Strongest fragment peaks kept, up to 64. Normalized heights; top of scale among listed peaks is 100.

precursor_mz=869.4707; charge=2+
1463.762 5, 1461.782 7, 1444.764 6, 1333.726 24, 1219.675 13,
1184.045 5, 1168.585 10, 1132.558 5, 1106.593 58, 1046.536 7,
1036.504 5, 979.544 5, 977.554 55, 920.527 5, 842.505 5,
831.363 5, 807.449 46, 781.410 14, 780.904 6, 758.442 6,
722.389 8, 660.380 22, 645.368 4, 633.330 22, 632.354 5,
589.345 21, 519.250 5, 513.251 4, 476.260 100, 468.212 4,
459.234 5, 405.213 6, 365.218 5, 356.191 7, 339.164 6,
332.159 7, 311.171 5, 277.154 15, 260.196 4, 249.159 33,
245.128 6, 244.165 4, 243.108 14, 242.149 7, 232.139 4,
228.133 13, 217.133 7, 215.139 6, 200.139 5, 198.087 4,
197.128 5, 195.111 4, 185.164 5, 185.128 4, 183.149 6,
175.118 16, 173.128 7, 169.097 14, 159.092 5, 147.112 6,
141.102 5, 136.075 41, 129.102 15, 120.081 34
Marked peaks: 175.118 y1 +R, 232.139 y2 +G, 476.260 y4 +PF, 589.345 y5 +L, 660.380 y6 +A, 807.449 y7 +F, 920.527 y8 +L, 977.554 y9 +G, 1106.593 y10 +Q(+0.98), 1219.675 y11 +L, 1333.726 y12 +N, 1461.782 y13 +Q, 277.154 b2 +YI, 405.213 b3 +Q, 519.250 b4 +N, 459.234 y4-NH3, 1444.764 y13-NH3, 1132.558 b10-NH3, 249.159 a2, 185.128 AL internal, 200.139 NL-CO internal, 217.133 PF-CO internal, 228.133 NL internal, 242.149 IQ internal, 243.108 QN internal, 245.128 PF internal, 356.191 IQN internal, 120.081 imm. F, 136.075 imm. Y
Candidate sequences:
* YIQNLQ(+0.98)GLFALPFGR (almost certain, 99%)
PTMs: deamidation on Q6 | Formula: C83H124N20O21 | Calculated mass: 1736.9250 Da | Matched intensity: 72% | Backbone bonds with an ion: 12 of 14 | Organism: Homo sapiens | Measured neutral mass: 1736.927 Da

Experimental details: This sample is of Homo sapiens origin. Experimental condition: run type: fraction series; strain: HEK293; material: cells; dose: 1 mg peptide; fraction: 06. The protease used was trypsin. Precursors were fragmented using HCD.